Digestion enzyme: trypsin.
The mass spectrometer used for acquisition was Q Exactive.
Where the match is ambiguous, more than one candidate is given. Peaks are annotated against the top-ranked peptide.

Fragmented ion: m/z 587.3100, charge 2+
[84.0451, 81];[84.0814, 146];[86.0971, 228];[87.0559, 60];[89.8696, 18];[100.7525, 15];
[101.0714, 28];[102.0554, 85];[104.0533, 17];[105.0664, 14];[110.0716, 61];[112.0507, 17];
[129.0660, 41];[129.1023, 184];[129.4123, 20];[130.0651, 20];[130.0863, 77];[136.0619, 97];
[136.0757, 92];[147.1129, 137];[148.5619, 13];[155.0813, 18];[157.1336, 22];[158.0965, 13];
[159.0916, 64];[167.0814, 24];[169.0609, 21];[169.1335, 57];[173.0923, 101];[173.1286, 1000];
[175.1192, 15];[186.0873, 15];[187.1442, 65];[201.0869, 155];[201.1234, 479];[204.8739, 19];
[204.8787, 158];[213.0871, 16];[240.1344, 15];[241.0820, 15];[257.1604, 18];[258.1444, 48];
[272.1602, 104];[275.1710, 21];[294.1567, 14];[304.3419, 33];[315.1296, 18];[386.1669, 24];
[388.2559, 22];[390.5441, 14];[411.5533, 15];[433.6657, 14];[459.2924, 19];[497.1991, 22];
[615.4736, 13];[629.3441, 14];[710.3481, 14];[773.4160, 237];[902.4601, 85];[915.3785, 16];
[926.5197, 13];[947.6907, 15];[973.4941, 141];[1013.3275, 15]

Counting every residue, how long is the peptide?
Residue count: 11.

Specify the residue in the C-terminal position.
Lysine, K.

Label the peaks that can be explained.
84.0451 immonium E-H2O; 84.0814 immonium K-NH3; 86.0971 immonium L/I; 101.0714 immonium Q; 102.0554 immonium E; 129.1023 y1-H2O+; 130.0863 y1-NH3+; 147.1129 y1+; 173.0923 internal-AE-CO; 173.1286 a2+; 186.0873 internal-GQ; 201.0869 internal-AE; 201.1234 b2+; 257.1604 y2-H2O+; 258.1444 y2-NH3+; 272.1602 b3+; 275.1710 y2+; 315.1296 internal-EGQ; 386.1669 internal-AEGQ; 388.2559 y3+; 459.2924 y4+; 773.4160 y7+; 902.4601 y8+; 973.4941 y9+

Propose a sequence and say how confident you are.
SLAEGQEALQK
Confidence: 99%